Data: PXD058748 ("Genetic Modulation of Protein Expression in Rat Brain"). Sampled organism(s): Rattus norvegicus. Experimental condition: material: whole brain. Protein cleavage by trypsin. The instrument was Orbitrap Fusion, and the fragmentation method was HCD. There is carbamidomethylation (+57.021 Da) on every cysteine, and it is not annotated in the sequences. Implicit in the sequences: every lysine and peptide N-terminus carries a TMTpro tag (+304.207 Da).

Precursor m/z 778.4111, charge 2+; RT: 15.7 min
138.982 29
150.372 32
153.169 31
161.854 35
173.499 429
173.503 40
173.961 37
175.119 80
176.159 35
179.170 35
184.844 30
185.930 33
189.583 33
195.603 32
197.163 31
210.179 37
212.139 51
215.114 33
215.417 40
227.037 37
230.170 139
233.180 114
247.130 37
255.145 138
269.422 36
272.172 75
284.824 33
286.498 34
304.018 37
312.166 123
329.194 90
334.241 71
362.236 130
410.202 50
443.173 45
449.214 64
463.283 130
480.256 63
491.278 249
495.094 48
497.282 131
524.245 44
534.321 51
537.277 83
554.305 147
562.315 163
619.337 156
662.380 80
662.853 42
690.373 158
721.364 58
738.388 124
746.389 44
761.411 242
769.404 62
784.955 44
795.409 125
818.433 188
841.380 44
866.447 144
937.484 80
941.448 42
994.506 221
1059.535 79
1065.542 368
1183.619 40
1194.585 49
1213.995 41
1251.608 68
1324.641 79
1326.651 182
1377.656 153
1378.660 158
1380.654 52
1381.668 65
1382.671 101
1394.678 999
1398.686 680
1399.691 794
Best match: GEAGAAGPSGPAGPR - 99%
PTMs: only the fixed ones; Chemical formula: C59[13C]7H107N19[15N]2O22; Error: +0.1 ppm; Protein match: Collagen alpha-2(I) chain (Col1a2, P02466); Location: 700-714; Organism: Rattus norvegicus; Observed mass: 1554.808 Da
What each peak is:
1065.54,y13
491.28,b2
761.41,b6
994.51,y12
818.43,b7
562.32,b3
690.37,b5
619.34,b4
554.31,y6
866.45,y10
255.15,y2-NH3
497.28,y5
463.28,a2
362.24,b1
795.41,y9
738.39,y8
312.17,y3-NH3
329.19,y3
537.28,y6-NH3
175.12,y1
662.38,a5
937.48,y11
1059.54,b10
272.17,y2
334.24,a1
480.26,y5-NH3
769.40,p-H2O++
721.36,y8-NH3
534.32,a3
410.20,PSGPA internal
1194.59,y14